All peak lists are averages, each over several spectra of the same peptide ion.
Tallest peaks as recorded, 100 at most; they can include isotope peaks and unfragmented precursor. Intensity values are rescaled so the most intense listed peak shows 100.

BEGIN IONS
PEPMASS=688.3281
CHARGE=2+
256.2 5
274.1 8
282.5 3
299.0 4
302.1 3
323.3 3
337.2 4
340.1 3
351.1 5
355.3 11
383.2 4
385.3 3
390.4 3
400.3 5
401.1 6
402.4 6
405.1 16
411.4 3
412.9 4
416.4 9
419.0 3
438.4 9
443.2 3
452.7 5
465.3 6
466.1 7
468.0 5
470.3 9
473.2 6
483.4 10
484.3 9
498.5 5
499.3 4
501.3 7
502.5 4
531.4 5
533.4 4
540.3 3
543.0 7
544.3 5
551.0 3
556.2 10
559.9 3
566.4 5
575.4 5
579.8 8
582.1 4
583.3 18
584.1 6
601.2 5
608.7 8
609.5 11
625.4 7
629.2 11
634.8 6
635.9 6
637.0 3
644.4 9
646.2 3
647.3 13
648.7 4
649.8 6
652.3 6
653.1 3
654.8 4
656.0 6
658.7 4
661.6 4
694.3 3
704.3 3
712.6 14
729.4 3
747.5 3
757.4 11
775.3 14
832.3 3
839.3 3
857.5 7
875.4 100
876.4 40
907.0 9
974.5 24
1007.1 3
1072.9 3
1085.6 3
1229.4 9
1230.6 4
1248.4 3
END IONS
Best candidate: TGDQVYEIDAHK
Probability: 0.99
Elemental formula: C59H90N16O22; Share of listed intensity explained: 45%; Bond coverage: 8 of 11; Protein: Uncharacterized WD repeat-containing protein C9G1.05 (SPAC9G1.05, O14301); Protein's organism: Schizosaccharomyces pombe; Residues whose order the peaks leave open: T1-G2, Y6-E7, A10-H11
Peak identities: 355.3 y3, 470.3 y4, 583.3 y5, 875.4 y7, 438.4 y7 2+, 974.5 y8, 609.5 y10 2+, 274.1 b3, 501.3 b5, 1229.4 b11, 337.2 y3-H2O, 694.3 y6-H2O, 857.5 y7-H2O, 1085.6 y9-NH3, 646.2 b6-H2O, 647.3 b6-NH3, 775.3 b7-H2O, 473.2 a5, 876.4 y7 iso1, 1230.6 b11 iso1

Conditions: Taxon: Schizosaccharomyces pombe. Frag. method: CID. Fragments were measured at unit resolution, so match them within 0.5 m/z.